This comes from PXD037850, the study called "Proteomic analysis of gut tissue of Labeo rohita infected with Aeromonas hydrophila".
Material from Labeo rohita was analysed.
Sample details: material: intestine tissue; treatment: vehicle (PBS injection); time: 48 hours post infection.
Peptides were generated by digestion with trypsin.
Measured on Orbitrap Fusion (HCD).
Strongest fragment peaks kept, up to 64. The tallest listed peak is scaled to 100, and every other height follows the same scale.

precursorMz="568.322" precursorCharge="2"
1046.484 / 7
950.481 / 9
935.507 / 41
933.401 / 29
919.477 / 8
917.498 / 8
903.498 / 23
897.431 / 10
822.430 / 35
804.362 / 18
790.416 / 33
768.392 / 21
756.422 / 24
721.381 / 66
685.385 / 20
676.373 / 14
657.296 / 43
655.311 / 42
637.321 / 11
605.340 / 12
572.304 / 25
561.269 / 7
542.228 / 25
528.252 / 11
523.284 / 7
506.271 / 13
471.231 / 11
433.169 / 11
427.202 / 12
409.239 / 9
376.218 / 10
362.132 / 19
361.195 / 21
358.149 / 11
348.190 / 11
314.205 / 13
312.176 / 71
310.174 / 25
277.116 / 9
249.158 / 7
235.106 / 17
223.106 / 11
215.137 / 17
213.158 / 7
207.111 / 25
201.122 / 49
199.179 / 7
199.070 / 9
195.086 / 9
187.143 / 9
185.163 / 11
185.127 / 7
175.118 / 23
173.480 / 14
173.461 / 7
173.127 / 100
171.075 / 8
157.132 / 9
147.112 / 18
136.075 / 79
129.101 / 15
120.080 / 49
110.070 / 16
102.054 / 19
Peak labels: {"y1": 147.112, "y4": 376.218, "y5": 523.284, "y7": 721.381, "y7^2": 361.195, "y8": 822.430, "y9": 935.507, "b2": 201.122, "b3": 314.205, "y1-H2O": 129.101, "y9-H2O": 917.498, "a2": 173.127, "F immonium": 120.080}
Rank 1: SILTPTFSAAK
ID confidence: 99%
Also possible: -
Modifications: none
Calculated monoisotopic mass: 1134.6285 Da
Explained intensity: 32%
From protein: Hydroperoxy icosatetraenoate dehydratase (ROHU_022033, A0A498MSU3)
Order not shown by the fragments: S1-I2, P5-T6, S8-A10
Apparently also in the isolation window: AYLNAVTVMR, charge 2, m/z 569.31; its peaks: y1 175.118, b2 235.106, b3 348.190, y4 506.271, y5 605.340, y6 676.373, y7 790.416, y8 903.498